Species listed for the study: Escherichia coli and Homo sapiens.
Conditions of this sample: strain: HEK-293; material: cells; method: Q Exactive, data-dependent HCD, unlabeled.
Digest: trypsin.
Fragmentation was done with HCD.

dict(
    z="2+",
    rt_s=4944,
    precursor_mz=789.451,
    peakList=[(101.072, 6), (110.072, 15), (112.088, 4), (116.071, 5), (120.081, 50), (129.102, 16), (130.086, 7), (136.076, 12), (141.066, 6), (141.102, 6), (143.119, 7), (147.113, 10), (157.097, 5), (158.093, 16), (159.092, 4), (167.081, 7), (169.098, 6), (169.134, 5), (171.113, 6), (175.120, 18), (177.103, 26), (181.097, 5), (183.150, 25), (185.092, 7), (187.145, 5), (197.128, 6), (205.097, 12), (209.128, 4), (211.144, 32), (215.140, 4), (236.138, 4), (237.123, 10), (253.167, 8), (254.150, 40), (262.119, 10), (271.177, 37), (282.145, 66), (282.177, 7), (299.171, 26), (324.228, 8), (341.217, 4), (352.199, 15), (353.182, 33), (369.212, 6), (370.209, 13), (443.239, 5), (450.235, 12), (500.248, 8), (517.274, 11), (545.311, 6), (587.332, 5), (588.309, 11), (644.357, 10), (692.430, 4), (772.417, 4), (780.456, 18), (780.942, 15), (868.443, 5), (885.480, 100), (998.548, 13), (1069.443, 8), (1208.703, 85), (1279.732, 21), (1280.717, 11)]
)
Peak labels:
175.120  y1
517.274  y5
588.309  y6
885.480  y9
443.239  y9^2
998.548  y10
1208.703  y12
1279.732  y13
299.171  b2
370.209  b3
500.248  y5-NH3
868.443  y9-NH3
282.145  b2-NH3
352.199  b3-H2O
353.182  b3-NH3
450.235  b4-NH3
158.093  a1
271.177  a2
780.456  precursor-H2O^2
780.942  precursor-NH3^2
141.102  int. AP-CO
157.097  int. PS-CO
167.081  int. PS-H2O
169.098  int. AP
183.150  int. PL-CO
185.092  int. PS
211.144  int. PL
324.228  int. PLL
369.212  int. PSLA
101.072  Imm-Q
112.088  Imm-R-NH3
First choice: [Carbamidomethyl]-QLAPLLPSLAPSSAR
Posterior probability: 35%
Alternative assignments: none